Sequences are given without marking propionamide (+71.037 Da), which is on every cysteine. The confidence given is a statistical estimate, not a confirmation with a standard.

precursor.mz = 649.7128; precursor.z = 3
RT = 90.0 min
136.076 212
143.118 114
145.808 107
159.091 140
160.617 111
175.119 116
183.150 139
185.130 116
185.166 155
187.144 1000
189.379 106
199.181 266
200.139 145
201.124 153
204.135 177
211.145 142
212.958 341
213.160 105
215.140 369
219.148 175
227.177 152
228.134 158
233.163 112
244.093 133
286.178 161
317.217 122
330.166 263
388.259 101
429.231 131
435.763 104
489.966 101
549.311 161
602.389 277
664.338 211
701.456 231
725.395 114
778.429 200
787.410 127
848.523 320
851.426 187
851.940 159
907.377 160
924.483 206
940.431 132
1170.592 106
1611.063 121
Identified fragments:
| m/z | ion |
|---|---|
| 204.14 | y2+ |
| 317.22 | y3+ |
| 388.26 | y4+ |
| 602.39 | y6+ |
| 701.46 | y7+ |
| 848.52 | y8+ |
| 215.14 | b2+ |
| 187.14 | a2+ |
| 286.18 | internal-TLA |
| 330.17 | internal-ITD |
First choice: TITDIVLNGTAFVTLAIGK, 90%
Mods: none | Molecular formula: C89H151N21O27 | Calculated mass: 1946.1088 Da | Intensity explained: 36% | Bond coverage: 7 of 18 | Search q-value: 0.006 | From protein: 2,4-dienoyl-CoA reductase [(3E)-enoyl-CoA-producing], mitochondrial (DECR1, A0A3Q1LNW7) | Position in protein: 157-175 | Organism: Bos taurus | Precursor neutral mass: 1946.117 Da | Residues the ladder does not order: T1-I2, T3-A11, T14-L15, G18-K19

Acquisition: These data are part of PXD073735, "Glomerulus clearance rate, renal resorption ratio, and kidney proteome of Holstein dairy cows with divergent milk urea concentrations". The sample material stems from Bos taurus. Sample details: strain: German Holstein; material: kidney cortex and medulla; medium: total mixed ration, 15% crude protein. Proteolysis: trypsin. Acquisition was done on Q Exactive HF.